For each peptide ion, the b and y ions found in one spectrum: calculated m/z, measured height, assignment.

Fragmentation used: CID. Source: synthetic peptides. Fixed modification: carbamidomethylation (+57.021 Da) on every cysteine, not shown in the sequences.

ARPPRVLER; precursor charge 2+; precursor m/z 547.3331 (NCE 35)
1) 175.119	40 y1
2) 211.629	40 b4^2
3) 228.146	28 b2
4) 258.661	5 y4^2
5) 304.162	3 y2
6) 336.711	3 y5^2
7) 339.214	3 b6^2
8) 385.238	3 y6^2
9) 395.756	3 b7^2
10) 417.246	3 y3
11) 422.251	6 b4
12) 433.764	20 y7^2
13) 460.277	31 b8^2
14) 511.815	22 y8^2
15) 516.314	72 y4
16) 578.352	5 b5
17) 677.421	5 b6
18) 769.468	2 y6
19) 790.505	18 b7
20) 866.521	72 y7
21) 919.547	100 b8

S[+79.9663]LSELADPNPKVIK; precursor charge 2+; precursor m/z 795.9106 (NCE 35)
1) 260.197	5 y2
2) 281.090	3 b2
3) 359.265	7 y3
4) 368.122	2 b3
5) 487.360	2 y4
6) 491.290	2 y9^2
7) 497.164	8 b4
8) 547.832	5 y10^2
9) 584.413	61 y5
10) 610.248	8 b5
11) 612.353	13 y11^2
12) 655.869	45 y12^2
13) 666.316	3 b12^2
14) 681.286	6 b6
15) 698.456	100 y6
16) 712.411	30 y13^2
17) 722.858	5 b13^2
18) 893.365	4 b8
19) 910.536	54 y8
20) 981.573	45 y9
21) 1007.408	4 b9
22) 1094.657	22 y10
23) 1223.699	7 y11
24) 1232.556	4 b11
25) 1310.731	1 y12
26) 1331.624	4 b12
27) 1444.708	13 b13

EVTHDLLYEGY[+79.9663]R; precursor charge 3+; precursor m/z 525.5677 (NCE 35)
1) 175.119	6 y1
2) 229.118	5 b2
3) 234.116	2 b4^2
4) 238.089	2 y3^2
5) 302.610	17 y4^2
6) 330.166	3 b3
7) 348.172	2 b6^2
8) 384.142	97 y5^2
9) 404.714	21 b7^2
10) 418.149	14 y2
11) 440.684	15 y6^2
12) 467.225	4 b4
13) 475.170	100 y3
14) 486.245	52 b8^2
15) 497.226	35 y7^2
16) 550.767	45 b9^2
17) 554.739	2 y8^2
18) 579.277	4 b10^2
19) 582.252	2 b5
20) 604.213	45 y4
21) 623.269	4 y9^2
22) 673.792	10 y10^2
23) 695.336	10 b6
24) 700.792	3 b11^2
25) 723.327	15 y11^2
26) 767.276	36 y5
27) 808.420	34 b7
28) 880.360	3 y6
29) 971.483	8 b8

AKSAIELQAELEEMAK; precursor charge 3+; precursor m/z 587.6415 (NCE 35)
1) 200.139	6 b2
2) 218.150	11 y2
3) 287.171	1 b3
4) 300.671	1 b6^2
5) 304.141	2 y5^2
6) 349.190	12 y3
7) 357.213	16 b7^2
8) 358.208	7 b4
9) 360.683	21 y6^2
10) 421.243	43 b8^2
11) 425.205	15 y7^2
12) 456.761	38 b9^2
13) 460.723	36 y8^2
14) 471.293	43 b5
15) 478.233	38 y4
16) 521.282	91 b10^2
17) 524.753	33 y9^2
18) 577.824	61 b11^2
19) 581.295	42 y10^2
20) 600.335	34 b6
21) 607.276	90 y5
22) 642.346	38 b12^2
23) 645.816	44 y11^2
24) 702.358	10 y12^2
25) 706.867	22 b13^2
26) 713.419	35 b7
27) 720.360	100 y6
28) 737.877	2 y13^2
29) 772.387	61 b14^2
30) 781.393	11 y14^2
31) 807.906	50 b15^2
32) 841.478	37 b8
33) 849.402	56 y7
34) 912.515	21 b9
35) 920.439	91 y8
36) 1041.557	13 b10
37) 1048.498	7 y9